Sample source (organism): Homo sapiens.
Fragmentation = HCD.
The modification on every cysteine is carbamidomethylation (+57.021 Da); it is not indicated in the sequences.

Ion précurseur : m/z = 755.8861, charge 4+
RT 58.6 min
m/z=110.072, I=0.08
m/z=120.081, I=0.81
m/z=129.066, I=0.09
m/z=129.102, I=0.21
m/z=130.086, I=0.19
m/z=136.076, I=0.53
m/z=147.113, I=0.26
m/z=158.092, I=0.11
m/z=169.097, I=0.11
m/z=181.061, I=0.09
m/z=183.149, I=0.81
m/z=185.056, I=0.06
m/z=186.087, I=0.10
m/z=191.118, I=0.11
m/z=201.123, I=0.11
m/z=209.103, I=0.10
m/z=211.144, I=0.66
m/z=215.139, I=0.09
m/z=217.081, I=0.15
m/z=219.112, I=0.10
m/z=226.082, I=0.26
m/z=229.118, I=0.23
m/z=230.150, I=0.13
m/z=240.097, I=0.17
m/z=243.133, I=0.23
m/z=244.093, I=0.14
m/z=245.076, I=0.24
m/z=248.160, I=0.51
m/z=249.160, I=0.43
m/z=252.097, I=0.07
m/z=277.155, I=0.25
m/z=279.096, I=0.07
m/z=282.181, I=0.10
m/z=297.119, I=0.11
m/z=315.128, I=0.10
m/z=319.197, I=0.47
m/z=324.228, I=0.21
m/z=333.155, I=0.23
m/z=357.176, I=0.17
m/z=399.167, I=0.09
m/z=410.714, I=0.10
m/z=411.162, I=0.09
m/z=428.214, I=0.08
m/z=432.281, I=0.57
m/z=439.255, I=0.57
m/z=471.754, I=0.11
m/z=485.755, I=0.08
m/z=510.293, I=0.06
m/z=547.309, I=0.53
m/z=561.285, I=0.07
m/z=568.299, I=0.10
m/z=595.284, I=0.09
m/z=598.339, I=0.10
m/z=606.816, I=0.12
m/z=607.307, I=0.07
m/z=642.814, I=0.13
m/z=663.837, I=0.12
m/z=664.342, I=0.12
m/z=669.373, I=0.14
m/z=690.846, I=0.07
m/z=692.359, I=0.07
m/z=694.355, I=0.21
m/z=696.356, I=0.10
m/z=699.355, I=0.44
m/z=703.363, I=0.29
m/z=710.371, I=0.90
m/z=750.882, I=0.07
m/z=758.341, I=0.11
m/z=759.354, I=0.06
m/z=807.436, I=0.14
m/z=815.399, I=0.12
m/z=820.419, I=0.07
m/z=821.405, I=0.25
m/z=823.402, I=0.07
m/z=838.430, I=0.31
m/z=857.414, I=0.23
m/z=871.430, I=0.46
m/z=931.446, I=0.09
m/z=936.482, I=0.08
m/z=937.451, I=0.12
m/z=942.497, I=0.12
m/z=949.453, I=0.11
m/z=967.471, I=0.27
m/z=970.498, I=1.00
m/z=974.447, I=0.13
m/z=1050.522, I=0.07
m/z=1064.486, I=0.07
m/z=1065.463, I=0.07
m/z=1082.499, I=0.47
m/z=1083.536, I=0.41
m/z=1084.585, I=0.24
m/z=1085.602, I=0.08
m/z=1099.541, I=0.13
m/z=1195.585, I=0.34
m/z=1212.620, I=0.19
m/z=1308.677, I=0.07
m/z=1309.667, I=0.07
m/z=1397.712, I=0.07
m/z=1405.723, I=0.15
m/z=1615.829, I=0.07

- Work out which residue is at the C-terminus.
  K = lysine.

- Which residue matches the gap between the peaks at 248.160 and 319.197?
  Taking the difference yields 71.037, in agreement with alanine (A), residue mass 71.037.

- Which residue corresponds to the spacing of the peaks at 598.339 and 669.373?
  Observed difference: 71.034. Matching residue: alanine (A). Residue mass: 71.037.

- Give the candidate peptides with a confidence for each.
  IYLAHASDVLENAFAPLLDEQYDLATK - 99%

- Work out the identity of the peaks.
  - y1, 147.113
- y2, 248.160
- y3, 319.197
- y4, 432.281
- y5, 547.309
- y6, 710.371
- y7, 838.430
- y8, 967.471
- y9, 1082.499
- y10, 1195.585
- y11, 1308.677
- y12, 1405.723
- y12++, 703.363
- b2, 277.155
- b5, 598.339
- b6, 669.373
- b8, 871.430
- b9, 970.498
- b9++, 485.755
- b11, 1212.620
- b11++, 606.816
- b12++, 663.837
- b13, 1397.712
- b13++, 699.355
- y1-H2O, 129.102
- y1-NH3, 130.086
- y2-H2O, 230.150
- y6-H2O, 692.359
- y7-H2O, 820.419
- y7-NH3, 821.405
- y7-H2O++, 410.714
- y8-H2O, 949.453
- y9-H2O, 1064.486
- y12-H2O++, 694.355
- b13-NH3++, 690.846
- b20-NH3++, 1083.536
- a2, 249.160
- int NA-CO, 158.092
- int AP, 169.097
- int PL-CO, 183.149
- int NA, 186.087
- int AF-CO, 191.118
- int LD-CO, 201.123
- int AH, 209.103
- int PL, 211.144
- int LE-CO, 215.139
- int DE-CO, 217.081
- int AF, 219.112
- int EN-H2O, 226.082
- int LD, 229.118
- int LE, 243.133
- int EN, 244.093
- int DE, 245.076
- int YD, 279.096
- int APL, 282.181
- int ENA-H2O, 297.119
- int ENA, 315.128
- int PLL, 324.228
- int NAF, 333.155
- int LEN, 357.176
- int HASD, 411.162
- int LENA, 428.214
- int PLLD, 439.255
- int PLLDE, 568.299
- int PLLDEQ, 696.356
- immonium H, 110.072
- immonium F, 120.081
- immonium Y, 136.076
- b12++ 13C, 664.342

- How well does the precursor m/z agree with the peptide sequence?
  Computed m/z 755.8867, giving -0.9 ppm error.